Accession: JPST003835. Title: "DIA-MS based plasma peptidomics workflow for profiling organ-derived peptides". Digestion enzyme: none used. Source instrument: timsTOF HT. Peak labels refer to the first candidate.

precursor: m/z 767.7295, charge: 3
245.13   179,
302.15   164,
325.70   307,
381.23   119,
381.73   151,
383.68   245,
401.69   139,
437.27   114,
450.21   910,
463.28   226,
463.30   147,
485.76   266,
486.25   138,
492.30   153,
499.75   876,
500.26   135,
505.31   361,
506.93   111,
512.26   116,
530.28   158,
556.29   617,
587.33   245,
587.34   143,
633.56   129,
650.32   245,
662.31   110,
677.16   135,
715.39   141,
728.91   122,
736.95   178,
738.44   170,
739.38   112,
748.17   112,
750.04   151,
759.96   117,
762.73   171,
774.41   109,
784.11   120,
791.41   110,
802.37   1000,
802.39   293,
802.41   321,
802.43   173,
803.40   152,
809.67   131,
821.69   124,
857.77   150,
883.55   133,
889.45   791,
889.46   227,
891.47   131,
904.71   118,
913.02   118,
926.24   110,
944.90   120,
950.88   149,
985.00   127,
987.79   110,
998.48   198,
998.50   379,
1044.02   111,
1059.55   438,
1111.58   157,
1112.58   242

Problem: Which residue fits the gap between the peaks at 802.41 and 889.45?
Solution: The residue matching the gap of 87.04 is serine (S), residue mass 87.03.

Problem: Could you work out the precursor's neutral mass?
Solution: Using (m/z − 1.00728) × 3, the mass is 2300.167 Da.

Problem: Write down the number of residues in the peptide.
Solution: 21 amino acid residues.

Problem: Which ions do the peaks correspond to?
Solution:
mz,ion
245.13,int(IM)
302.15,int(IMG)
401.69,b7^2
450.21,b8^2
499.75,b9^2
530.28,y10^2
556.29,b10^2
587.33,y5
650.32,b12^2
715.39,y6
802.37,b7
802.41,y7
889.45,y8
998.48,b9
1059.55,y10
1111.58,b10

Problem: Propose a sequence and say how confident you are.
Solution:
1) [+42.0106]-STARTENPVIMGLSSQNGQLR [0.99]

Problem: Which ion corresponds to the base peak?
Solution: The peak at m/z 802.37 is b7: the first 7 residues (STARTEN), charge 1+.

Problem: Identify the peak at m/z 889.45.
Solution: The peak at m/z 889.45 is the ion y8, which here means the last 8 residues (SSQNGQLR), charge 1+.